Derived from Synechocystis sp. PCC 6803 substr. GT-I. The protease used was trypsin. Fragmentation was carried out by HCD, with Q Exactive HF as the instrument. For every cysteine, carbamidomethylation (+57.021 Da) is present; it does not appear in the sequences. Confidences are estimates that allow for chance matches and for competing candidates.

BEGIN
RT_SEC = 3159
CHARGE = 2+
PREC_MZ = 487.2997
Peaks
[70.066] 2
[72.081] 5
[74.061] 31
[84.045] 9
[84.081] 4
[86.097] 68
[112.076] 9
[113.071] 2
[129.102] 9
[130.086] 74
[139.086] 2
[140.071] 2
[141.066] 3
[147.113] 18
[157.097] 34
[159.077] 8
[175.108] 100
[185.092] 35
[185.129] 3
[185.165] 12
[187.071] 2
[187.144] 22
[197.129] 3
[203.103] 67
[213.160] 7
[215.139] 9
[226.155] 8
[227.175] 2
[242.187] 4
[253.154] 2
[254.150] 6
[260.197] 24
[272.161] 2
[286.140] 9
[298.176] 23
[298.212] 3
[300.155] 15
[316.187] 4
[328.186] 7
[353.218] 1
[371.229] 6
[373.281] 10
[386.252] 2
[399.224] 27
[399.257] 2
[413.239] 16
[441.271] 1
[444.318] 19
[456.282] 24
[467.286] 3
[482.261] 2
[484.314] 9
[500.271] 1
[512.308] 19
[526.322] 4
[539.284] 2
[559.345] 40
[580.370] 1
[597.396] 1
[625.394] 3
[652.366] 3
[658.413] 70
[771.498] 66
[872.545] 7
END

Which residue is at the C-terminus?
Lysine, symbol K.

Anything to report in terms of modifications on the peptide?
No, there is none to report.

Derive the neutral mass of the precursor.
The expression (m/z − 1.00728) × 2 evaluates to 972.585 Da.

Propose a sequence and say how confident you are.
TTLVDALLK
Estimated probability: 0.99
Not ruled out: none close

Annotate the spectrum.
y1 +K 147.113, y2 +L 260.197, y3 +L 373.281, y4 +A 444.318, y5 +D 559.345, y6 +V 658.413, y7 +L 771.498, y7++ 386.252, y8 +T 872.545, b2 +TT 203.103, b3 +L 316.187, y1-H2O 129.102, y1-NH3 130.086, y2-H2O 242.187, b2-H2O 185.092, b3-H2O 298.176, a1 74.061, a2 175.108, internal DA-CO 159.077, internal AL 185.129, internal LV-CO 185.165, internal DA 187.071, internal TL-CO 187.144, internal TL-H2O 197.129, internal LV 213.160, internal TL 215.139, internal LL 227.175, internal VDA 286.140, internal ALL 298.212, internal DAL 300.155, internal LVD 328.186, internal LVDA 399.224, internal DALL 413.239, immonium V 72.081, immonium K-NH3 84.081, immonium L/I 86.097

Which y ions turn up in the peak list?
y1, y2, y3, y4, y5, y6, y7 and y8.

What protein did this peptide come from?
Large ribosomal subunit assembly factor BipA (bipA, P72749), residues 19 to 27.